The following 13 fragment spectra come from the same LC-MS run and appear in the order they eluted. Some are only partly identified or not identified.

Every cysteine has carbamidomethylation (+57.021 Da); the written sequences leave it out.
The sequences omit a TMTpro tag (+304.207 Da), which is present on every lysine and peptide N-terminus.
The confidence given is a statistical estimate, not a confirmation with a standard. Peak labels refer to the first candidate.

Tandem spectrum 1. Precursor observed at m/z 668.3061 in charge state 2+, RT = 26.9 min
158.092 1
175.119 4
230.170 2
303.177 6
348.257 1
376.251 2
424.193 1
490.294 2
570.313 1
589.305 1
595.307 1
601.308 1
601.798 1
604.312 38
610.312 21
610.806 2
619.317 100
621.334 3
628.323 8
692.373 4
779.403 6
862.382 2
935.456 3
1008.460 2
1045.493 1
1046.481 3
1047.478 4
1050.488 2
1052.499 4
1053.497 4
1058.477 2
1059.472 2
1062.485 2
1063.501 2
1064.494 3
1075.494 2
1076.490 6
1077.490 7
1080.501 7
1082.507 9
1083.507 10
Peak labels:
| m/z | ion |
|---|---|
| 158.092 | y1-NH3 |
| 175.119 | y1 |
| 303.177 | y2 |
| 348.257 | a1 |
| 376.251 | b1 |
| 490.294 | b2 |
| 604.312 | b3-NH3 |
| 619.317 | precursor-H3PO4(2+) |
| 621.334 | b3 |
| 692.373 | b4 |
| 779.403 | b5 |
| 862.382 | y8-H3PO4 |
| 935.456 | b7-H3PO4 |
Candidates, best first:
#1 ANMASSS[Phospho]QR | 65%
#2 ANMASS[Phospho]SQR | 30%
Source protein: Centrin-2 (CETN2, P41208); Protein positions: 8-16

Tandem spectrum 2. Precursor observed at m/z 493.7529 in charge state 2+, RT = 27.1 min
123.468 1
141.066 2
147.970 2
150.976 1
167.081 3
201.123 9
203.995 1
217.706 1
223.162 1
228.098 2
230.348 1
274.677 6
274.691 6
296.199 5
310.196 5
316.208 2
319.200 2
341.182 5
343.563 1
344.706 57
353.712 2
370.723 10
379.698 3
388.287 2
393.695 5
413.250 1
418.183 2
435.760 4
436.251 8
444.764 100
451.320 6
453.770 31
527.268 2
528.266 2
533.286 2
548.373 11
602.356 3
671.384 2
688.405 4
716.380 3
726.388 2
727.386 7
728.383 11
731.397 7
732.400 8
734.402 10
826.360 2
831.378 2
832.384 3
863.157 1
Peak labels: no ion series assigned
Candidates, best first: unidentified

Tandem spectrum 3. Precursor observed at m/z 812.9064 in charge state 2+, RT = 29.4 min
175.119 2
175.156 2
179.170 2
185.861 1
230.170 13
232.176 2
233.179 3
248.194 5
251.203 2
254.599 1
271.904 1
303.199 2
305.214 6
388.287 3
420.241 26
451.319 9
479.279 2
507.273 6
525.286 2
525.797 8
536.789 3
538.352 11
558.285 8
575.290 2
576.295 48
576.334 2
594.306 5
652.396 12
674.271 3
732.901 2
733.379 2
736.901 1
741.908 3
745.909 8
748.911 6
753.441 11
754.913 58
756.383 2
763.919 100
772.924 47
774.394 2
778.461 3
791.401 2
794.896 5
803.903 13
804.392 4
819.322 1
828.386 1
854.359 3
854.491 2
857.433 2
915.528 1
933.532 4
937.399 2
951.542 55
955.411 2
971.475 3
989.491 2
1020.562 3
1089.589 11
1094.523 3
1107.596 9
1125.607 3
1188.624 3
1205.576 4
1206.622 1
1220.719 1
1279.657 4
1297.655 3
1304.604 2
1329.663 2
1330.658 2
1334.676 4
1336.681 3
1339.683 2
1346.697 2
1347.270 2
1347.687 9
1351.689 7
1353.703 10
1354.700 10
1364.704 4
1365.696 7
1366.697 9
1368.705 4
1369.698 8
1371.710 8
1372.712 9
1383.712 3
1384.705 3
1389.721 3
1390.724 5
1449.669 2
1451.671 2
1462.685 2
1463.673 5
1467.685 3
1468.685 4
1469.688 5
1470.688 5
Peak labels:
| m/z | ion |
|---|---|
| 305.214 | intact tag |
| 420.241 | b1 |
| 451.319 | y1 |
| 479.279 | a2 |
| 507.273 | b2 |
| 538.352 | y2 |
| 576.295 | b3-H3PO4 |
| 652.396 | y3 |
| 674.271 | b3 |
| 753.441 | y4 |
| 763.919 | precursor-H3PO4(2+) |
| 774.394 | b5-H3PO4 |
| 803.903 | precursor-H2O(2+) |
| 804.392 | precursor-NH3(2+) |
| 854.359 | b5-H2O |
| 854.491 | y5 |
| 933.532 | y6-H2O |
| 951.542 | y6 |
| 955.411 | b6-H2O |
| 989.491 | b7-H3PO4 |
| 1020.562 | y7-H3PO4 |
| 1107.596 | y8-H3PO4 |
| 1205.576 | y8 |
Candidates, best first:
#1 DSS[Phospho]PTTNSK | 99%
Formula: C52[13C]14H112N13[15N]4O27P; Source protein: Eukaryotic translation initiation factor 4E transporter (EIF4ENIF1, Q9NRA8); Protein positions: 750-758

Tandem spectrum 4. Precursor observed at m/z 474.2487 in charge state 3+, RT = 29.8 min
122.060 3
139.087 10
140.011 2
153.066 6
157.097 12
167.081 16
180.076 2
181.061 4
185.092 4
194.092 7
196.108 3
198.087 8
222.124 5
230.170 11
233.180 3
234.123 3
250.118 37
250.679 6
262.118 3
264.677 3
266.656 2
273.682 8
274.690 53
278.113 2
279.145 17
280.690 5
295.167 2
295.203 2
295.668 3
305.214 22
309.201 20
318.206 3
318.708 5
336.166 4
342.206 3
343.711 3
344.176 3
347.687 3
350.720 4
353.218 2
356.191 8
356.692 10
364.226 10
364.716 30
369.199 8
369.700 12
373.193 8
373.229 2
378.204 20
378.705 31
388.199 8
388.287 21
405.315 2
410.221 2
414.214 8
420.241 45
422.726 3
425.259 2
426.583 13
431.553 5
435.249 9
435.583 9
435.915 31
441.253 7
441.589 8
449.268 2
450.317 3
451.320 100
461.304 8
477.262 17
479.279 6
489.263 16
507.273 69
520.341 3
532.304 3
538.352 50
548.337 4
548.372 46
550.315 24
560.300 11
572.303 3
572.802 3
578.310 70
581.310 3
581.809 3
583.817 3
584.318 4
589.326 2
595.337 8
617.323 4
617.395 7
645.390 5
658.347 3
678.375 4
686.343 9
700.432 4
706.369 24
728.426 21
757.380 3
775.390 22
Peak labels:
| m/z | ion |
|---|---|
| 274.690 | y2(2+) |
| 305.214 | intact tag |
| 309.201 | y3-H3PO4(2+) |
| 373.229 | y4-H3PO4(2+) |
| 420.241 | b1 |
| 441.589 | precursor-H3PO4(3+) |
| 451.320 | y1 |
| 479.279 | a2 |
| 489.263 | b2-H2O |
| 507.273 | b2 |
| 548.372 | y2 |
| 550.315 | a3 |
| 560.300 | b3-H2O |
| 578.310 | b3 |
| 617.395 | y3-H3PO4 |
| 678.375 | a4 |
| 706.369 | b4 |
| 775.390 | b5-H3PO4 |
Candidates, best first:
#1 DSAQS[Phospho]PK | 98%
Formula: C45[13C]14H100N11[15N]4O22P; Source protein: Rab11 family-interacting protein 5 (RAB11FIP5, Q9BXF6); Protein positions: 292-298

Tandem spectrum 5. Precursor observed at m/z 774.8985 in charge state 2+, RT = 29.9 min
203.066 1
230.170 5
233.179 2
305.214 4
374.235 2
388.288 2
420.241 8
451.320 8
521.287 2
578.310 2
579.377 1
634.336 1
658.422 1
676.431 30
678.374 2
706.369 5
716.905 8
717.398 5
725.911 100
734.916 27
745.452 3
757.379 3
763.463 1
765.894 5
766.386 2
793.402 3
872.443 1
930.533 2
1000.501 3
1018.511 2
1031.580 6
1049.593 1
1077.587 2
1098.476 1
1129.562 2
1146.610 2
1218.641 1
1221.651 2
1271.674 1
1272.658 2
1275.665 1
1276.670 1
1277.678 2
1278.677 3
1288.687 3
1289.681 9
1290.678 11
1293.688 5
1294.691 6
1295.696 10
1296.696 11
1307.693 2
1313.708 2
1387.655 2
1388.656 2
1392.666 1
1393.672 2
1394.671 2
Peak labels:
| m/z | ion |
|---|---|
| 305.214 | intact tag |
| 420.241 | b1 |
| 451.320 | y1 |
| 521.287 | b2 |
| 578.310 | b3 |
| 579.377 | y2 |
| 658.422 | y3-H2O |
| 676.431 | y3 |
| 678.374 | a4 |
| 706.369 | b4 |
| 725.911 | precursor-H3PO4(2+) |
| 745.452 | y4-H3PO4 |
| 765.894 | precursor-H2O(2+) |
| 766.386 | precursor-NH3(2+) |
| 872.443 | b6-H3PO4 |
| 930.533 | y6-H3PO4 |
| 1000.501 | b7-H3PO4 |
| 1031.580 | y7-H3PO4 |
| 1098.476 | b7 |
| 1129.562 | y7 |
Candidates, best first:
#1 DTGQS[Phospho]PQK | 99%
Formula: C50[13C]14H108N13[15N]4O24P; Source protein: Signal-induced proliferation-associated 1-like protein 3 (SIPA1L3, O60292); Protein positions: 1530-1537

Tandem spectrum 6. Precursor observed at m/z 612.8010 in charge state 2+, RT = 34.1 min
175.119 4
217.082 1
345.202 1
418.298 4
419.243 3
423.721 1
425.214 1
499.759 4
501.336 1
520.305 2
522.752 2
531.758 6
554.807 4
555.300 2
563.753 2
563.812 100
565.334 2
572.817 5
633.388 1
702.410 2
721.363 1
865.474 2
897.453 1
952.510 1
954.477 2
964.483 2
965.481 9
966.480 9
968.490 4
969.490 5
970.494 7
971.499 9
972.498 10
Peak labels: no ion series assigned
Candidates, best first: unidentified

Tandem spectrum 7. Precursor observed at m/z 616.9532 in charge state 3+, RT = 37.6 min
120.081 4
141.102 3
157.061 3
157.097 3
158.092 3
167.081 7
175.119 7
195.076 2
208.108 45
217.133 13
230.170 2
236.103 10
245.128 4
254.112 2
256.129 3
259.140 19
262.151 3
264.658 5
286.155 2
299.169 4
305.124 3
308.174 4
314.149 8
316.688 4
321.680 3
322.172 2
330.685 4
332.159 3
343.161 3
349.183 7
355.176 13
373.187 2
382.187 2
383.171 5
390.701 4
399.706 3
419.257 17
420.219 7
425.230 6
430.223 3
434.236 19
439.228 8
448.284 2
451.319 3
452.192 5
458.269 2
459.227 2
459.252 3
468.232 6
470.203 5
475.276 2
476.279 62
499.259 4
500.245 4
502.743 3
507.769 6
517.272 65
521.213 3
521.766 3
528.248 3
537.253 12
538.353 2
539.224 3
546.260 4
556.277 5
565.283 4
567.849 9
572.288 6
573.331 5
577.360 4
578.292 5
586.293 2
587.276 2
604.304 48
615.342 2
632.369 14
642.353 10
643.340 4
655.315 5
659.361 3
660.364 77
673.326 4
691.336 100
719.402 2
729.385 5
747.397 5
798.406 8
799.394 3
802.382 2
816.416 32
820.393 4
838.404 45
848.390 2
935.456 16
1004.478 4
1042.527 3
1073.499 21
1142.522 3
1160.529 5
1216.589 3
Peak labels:
| m/z | ion |
|---|---|
| 120.081 | immonium F |
| 158.092 | y1-NH3 |
| 175.119 | y1 |
| 217.133 | PF-CO internal |
| 245.128 | PF internal |
| 256.129 | SPA internal |
| 259.140 | y5(2+) |
| 262.151 | y2 |
| 332.159 | y3-NH3 |
| 343.161 | SSPA internal |
| 349.183 | y3 |
| 419.257 | b1 |
| 420.219 | y4 |
| 448.284 | a2 |
| 458.269 | b2-H2O |
| 459.227 | y9-H2O(2+) |
| 459.252 | b2-NH3 |
| 468.232 | y9(2+) |
| 476.279 | b2 |
| 499.259 | y5-H2O |
| 500.245 | y5-NH3 |
| 502.743 | y10-H3PO4(2+) |
| 517.272 | y5 |
| 546.260 | y11-H3PO4(2+) |
| 573.331 | b3 |
| 586.293 | y6-H2O |
| 587.276 | y6-NH3 |
| 604.304 | y6 |
| 632.369 | a4 |
| 642.353 | b4-H2O |
| 643.340 | b4-NH3 |
| 660.364 | b4 |
| 673.326 | y7-H2O |
| 691.336 | y7 |
| 719.402 | a5 |
| 729.385 | b5-H2O |
| 747.397 | b5 |
| 816.416 | b6-H3PO4 |
| 820.393 | y8-H2O |
| 838.404 | y8 |
| 935.456 | y9 |
| 1004.478 | y10-H3PO4 |
Candidates, best first:
#1 NGPSSS[Phospho]PFSSPASSR | 99%
Formula: C68[13C]7H119N20[15N]2O30P

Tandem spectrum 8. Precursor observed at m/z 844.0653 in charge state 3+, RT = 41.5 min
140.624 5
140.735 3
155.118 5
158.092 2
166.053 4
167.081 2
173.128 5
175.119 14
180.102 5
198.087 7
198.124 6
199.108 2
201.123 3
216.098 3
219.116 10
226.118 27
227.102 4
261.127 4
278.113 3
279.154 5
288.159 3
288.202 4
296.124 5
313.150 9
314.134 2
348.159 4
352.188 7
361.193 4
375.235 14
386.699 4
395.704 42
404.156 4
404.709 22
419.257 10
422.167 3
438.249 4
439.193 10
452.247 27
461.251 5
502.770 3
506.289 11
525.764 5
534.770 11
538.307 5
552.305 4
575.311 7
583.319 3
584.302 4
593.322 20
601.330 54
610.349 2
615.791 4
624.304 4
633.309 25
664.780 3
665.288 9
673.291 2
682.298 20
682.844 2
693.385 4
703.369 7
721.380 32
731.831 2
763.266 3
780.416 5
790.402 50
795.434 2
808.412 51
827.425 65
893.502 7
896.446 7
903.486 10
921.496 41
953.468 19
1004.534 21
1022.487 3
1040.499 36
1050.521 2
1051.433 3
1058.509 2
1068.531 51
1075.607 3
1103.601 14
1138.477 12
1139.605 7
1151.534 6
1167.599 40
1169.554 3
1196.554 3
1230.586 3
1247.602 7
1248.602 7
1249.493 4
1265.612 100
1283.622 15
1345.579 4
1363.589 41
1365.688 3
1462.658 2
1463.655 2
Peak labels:
| m/z | ion |
|---|---|
| 158.092 | y1-NH3 |
| 173.128 | SL-CO internal |
| 175.119 | y1 |
| 198.087 | SQ-H2O internal |
| 198.124 | PQ-CO internal |
| 199.108 | PE-CO internal |
| 201.123 | SL internal |
| 216.098 | SQ internal |
| 226.118 | PQ internal |
| 227.102 | PE internal |
| 261.127 | LM[Oxidation] internal |
| 288.202 | y2 |
| 296.124 | PES-H2O internal |
| 313.150 | PQS internal |
| 314.134 | PES internal |
| 348.159 | SLM[Oxidation] internal |
| 375.235 | y3 |
| 419.257 | b1 |
| 506.289 | b2 |
| 575.311 | b3-H2O |
| 583.319 | y5-H2O |
| 584.302 | y5-NH3 |
| 593.322 | b3 |
| 601.330 | y5 |
| 633.309 | y12-H3PO4(2+) |
| 673.291 | y12-H2O(2+) |
| 682.298 | y12(2+) |
| 682.844 | y13-H3PO4(2+) |
| 693.385 | a4 |
| 703.369 | b4-H2O |
| 721.380 | b4 |
| 731.831 | y13(2+) |
| 780.416 | a5 |
| 790.402 | b5-H2O |
| 808.412 | b5 |
| 827.425 | y7 |
| 893.502 | a6 |
| 896.446 | y8-H3PO4 |
| 903.486 | b6-H2O |
| 921.496 | b6 |
| 953.468 | y9-H3PO4 |
| 1004.534 | b7-CH4SO |
| 1040.499 | y10-H3PO4 |
| 1050.521 | b7-H2O |
| 1068.531 | b7 |
| 1103.601 | b8-CH4SO |
| 1138.477 | y10 |
| 1139.605 | a8 |
| 1167.599 | b8 |
| 1265.612 | y12-H3PO4 |
| 1345.579 | y12-H2O |
| 1363.589 | y12 |
| 1462.658 | y13 |
| 1463.655 | y13 isotope |
Candidates, best first:
#1 NSSQSLM[Oxidation]VPQSGS[Phospho]PEPESIR | 99%
Formula: C95[13C]7H170N27[15N]2O41PS; Source protein: Multiple PDZ domain protein (MPDZ, O75970); Protein positions: 1583-1602

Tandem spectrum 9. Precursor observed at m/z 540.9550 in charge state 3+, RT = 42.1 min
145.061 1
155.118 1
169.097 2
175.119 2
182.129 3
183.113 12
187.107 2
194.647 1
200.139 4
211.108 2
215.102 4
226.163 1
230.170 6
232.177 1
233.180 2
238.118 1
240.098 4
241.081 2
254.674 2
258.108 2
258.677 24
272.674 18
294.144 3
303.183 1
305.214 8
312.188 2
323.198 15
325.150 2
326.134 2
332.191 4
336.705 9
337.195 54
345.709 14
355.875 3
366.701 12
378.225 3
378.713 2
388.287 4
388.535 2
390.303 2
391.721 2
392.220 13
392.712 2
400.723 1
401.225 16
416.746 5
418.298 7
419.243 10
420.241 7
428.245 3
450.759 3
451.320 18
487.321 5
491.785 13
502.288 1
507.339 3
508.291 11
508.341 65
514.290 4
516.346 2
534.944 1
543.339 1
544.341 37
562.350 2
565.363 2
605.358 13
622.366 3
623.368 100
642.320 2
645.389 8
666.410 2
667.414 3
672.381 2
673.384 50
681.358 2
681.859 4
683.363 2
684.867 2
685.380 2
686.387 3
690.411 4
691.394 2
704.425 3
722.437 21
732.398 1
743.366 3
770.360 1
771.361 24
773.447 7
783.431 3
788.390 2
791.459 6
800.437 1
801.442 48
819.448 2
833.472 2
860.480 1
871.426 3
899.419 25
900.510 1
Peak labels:
| m/z | ion |
|---|---|
| 187.107 | VD-CO internal |
| 215.102 | VD internal |
| 226.163 | y1(2+) |
| 240.098 | EQ-H2O internal |
| 254.674 | y2(2+) |
| 258.108 | EQ internal |
| 303.183 | y3-H2O(2+) |
| 305.214 | intact tag |
| 312.188 | y3(2+) |
| 390.303 | a1 |
| 416.746 | y5-H2O(2+) |
| 418.298 | b1 |
| 451.320 | y1 |
| 487.321 | b2-H3PO4 |
| 508.291 | precursor-H3PO4(3+) |
| 508.341 | y2 |
| 544.341 | b3-H3PO4 |
| 605.358 | y3-H2O |
| 623.368 | y3 |
| 642.320 | b3 |
| 673.384 | b4-H3PO4 |
| 704.425 | y4-H2O |
| 722.437 | y4 |
| 743.366 | a4 |
| 771.361 | b4 |
| 801.442 | b5-H3PO4 |
| 833.472 | y5-NH3 |
| 871.426 | a5 |
| 899.419 | b5 |
| 900.510 | b6-H3PO4 |
Candidates, best first:
#1 LS[Phospho]GEQVDGK | 99%
Formula: C54[13C]14H116N13[15N]4O25P; Source protein: Frizzled-6 (FZD6, O60353); Protein positions: 628-636

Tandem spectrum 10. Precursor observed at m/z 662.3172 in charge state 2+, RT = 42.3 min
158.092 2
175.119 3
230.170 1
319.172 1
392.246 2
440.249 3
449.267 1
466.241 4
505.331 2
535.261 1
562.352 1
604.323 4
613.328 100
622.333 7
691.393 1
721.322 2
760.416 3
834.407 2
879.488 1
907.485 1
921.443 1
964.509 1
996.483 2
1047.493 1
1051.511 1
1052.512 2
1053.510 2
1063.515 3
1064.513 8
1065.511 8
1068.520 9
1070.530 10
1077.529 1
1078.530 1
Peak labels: no ion series assigned
Candidates, best first: none found

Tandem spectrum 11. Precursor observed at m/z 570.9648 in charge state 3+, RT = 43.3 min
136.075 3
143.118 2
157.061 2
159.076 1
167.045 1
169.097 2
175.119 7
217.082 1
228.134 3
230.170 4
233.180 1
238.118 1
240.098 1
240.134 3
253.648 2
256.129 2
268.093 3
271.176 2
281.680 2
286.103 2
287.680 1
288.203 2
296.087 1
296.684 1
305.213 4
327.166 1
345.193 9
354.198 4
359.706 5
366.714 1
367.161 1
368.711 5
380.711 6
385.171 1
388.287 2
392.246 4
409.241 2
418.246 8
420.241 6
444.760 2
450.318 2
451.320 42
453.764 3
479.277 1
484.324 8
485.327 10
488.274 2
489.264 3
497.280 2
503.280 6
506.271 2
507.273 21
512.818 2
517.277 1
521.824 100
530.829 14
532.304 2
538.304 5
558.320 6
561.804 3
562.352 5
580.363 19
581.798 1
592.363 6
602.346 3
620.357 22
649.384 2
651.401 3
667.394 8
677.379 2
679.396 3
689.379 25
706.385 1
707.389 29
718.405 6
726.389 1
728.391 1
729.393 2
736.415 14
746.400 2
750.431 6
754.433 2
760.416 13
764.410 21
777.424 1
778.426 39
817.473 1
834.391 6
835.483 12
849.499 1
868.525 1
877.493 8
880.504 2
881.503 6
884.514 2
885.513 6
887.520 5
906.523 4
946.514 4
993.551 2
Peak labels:
| m/z | ion |
|---|---|
| 159.076 | SA internal |
| 217.082 | SE internal |
| 281.680 | y2-H2O(2+) |
| 305.213 | intact tag |
| 368.711 | y4-H3PO4(2+) |
| 392.246 | a1 |
| 418.246 | y5-H3PO4(2+) |
| 420.241 | b1 |
| 451.320 | y1 |
| 453.764 | y6-H3PO4(2+) |
| 479.277 | a2 |
| 489.264 | b2-H2O |
| 497.280 | y7-H3PO4(2+) |
| 507.273 | b2 |
| 538.304 | precursor-H3PO4(3+) |
| 562.352 | y2-H2O |
| 580.363 | y2 |
| 592.363 | a3 |
| 602.346 | b3-H2O |
| 620.357 | b3 |
| 649.384 | y3-H2O |
| 667.394 | y3 |
| 679.396 | a4 |
| 689.379 | b4-H2O |
| 707.389 | b4 |
| 736.415 | y4-H3PO4 |
| 750.431 | a5 |
| 760.416 | b5-H2O |
| 778.426 | b5 |
| 834.391 | y4 |
| 835.483 | y5-H3PO4 |
| 849.499 | a6 |
| 877.493 | b6 |
| 906.523 | y6-H3PO4 |
| 946.514 | b7-H3PO4 |
| 993.551 | y7-H3PO4 |
Candidates, best first:
#1 DSISAVS[Phospho]SEK | 95%
Formula: C57[13C]14H122N13[15N]4O28P; Source protein: Microtubule-associated protein 1B (MAP1B, P46821); Protein positions: 1241-1250

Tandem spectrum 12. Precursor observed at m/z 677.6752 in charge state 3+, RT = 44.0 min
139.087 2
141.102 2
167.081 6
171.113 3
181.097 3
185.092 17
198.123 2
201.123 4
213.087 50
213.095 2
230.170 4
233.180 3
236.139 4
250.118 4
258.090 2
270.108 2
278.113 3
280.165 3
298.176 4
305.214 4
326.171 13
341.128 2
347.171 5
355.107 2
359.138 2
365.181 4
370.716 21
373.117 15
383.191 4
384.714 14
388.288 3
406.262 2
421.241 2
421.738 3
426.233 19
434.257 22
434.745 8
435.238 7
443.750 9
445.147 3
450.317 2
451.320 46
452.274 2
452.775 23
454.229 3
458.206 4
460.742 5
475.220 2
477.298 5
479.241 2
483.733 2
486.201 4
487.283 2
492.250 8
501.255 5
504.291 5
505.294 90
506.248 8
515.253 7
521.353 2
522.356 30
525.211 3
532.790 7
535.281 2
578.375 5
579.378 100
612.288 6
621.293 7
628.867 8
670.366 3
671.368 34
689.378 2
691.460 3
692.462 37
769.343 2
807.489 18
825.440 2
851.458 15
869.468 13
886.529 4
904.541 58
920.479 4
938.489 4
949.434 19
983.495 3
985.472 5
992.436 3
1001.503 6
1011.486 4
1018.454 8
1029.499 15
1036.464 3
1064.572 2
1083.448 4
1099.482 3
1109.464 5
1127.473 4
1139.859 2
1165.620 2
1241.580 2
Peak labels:
| m/z | ion |
|---|---|
| 171.113 | LG internal |
| 185.092 | PD-CO internal |
| 213.087 | PD internal |
| 258.090 | CP internal |
| 305.214 | intact tag |
| 326.171 | PDL internal |
| 341.128 | PTC-H2O internal |
| 359.138 | PTC internal |
| 373.117 | CPD internal |
| 383.191 | PDLG internal |
| 406.262 | a1 |
| 434.257 | b1 |
| 451.320 | y1 |
| 452.775 | y6(2+) |
| 454.229 | PDLGA internal |
| 477.298 | a2 |
| 486.201 | CPDL internal |
| 487.283 | b2-H2O |
| 505.294 | b2 |
| 522.356 | y2 |
| 532.790 | y7(2+) |
| 579.378 | y3 |
| 671.368 | b4-H3PO4 |
| 692.462 | y4 |
| 769.343 | b4 |
| 807.489 | y5 |
| 869.468 | b6-H3PO4 |
| 886.529 | y6-H2O |
| 904.541 | y6 |
| 949.434 | b6-H2O |
| 1029.499 | b7-H3PO4 |
| 1064.572 | y7 |
| 1099.482 | a7 |
| 1109.464 | b7-H2O |
| 1127.473 | b7 |
| 1165.620 | y8 |
| 1241.580 | b9-H3PO4 |
Candidates, best first:
#1 EAPS[Phospho]PTCPDLGAK | 99%
Formula: C72[13C]14H142N17[15N]4O30PS; Source protein: E3 SUMO-protein ligase CBX4 (CBX4, O00257); Protein positions: 179-191

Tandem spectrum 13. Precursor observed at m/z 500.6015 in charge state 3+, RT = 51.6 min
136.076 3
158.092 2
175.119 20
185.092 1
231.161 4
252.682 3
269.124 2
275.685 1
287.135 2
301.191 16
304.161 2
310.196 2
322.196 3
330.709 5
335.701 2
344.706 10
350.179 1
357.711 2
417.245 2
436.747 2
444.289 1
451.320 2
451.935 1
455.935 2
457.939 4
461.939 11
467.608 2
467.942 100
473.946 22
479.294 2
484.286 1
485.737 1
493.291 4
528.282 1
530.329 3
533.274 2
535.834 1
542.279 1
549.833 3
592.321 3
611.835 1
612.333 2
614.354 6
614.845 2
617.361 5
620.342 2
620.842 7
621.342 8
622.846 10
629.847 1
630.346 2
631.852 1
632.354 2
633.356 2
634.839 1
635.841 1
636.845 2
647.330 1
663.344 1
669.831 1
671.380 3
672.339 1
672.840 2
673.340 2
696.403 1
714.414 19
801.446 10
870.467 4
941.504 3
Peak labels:
| m/z | ion |
|---|---|
| 158.092 | y1-NH3 |
| 175.119 | y1 |
| 185.092 | SP internal |
| 231.161 | b1(2+) |
| 287.135 | y2-NH3 |
| 301.191 | b3-H3PO4(2+) |
| 304.161 | y2 |
| 344.706 | b4-H3PO4(2+) |
| 350.179 | b3(2+) |
| 357.711 | y6(2+) |
| 417.245 | y3 |
| 436.747 | b6-H3PO4(2+) |
| 467.942 | precursor-H3PO4(3+) |
| 485.737 | b6(2+) |
| 493.291 | b7-H3PO4(2+) |
| 530.329 | y4 |
| 533.274 | b7-H2O(2+) |
| 542.279 | b7(2+) |
| 549.833 | b8-H3PO4(2+) |
| 614.354 | b9-H3PO4(2+) |
| 617.361 | y5 |
| 663.344 | b9(2+) |
| 696.403 | y6-H2O |
| 714.414 | y6 |
| 801.446 | y7 |
| 870.467 | y8-H3PO4 |
| 941.504 | y9-H3PO4 |
Candidates, best first:
#1 RAS[Phospho]SPSLIER | 98%
Formula: C54[13C]7H108N17[15N]2O22P; Source protein: Uncharacterized protein C1orf226 (C1orf226, A1L170); Protein positions: 220-229

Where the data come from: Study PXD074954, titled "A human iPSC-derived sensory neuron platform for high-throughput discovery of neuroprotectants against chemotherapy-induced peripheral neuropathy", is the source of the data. The specimen is from Homo sapiens. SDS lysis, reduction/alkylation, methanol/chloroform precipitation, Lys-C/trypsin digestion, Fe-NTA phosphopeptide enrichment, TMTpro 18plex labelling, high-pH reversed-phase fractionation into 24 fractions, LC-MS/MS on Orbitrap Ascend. Peptides were generated by digestion with trypsin. Instrument and fragmentation method: Orbitrap Ascend, HCD.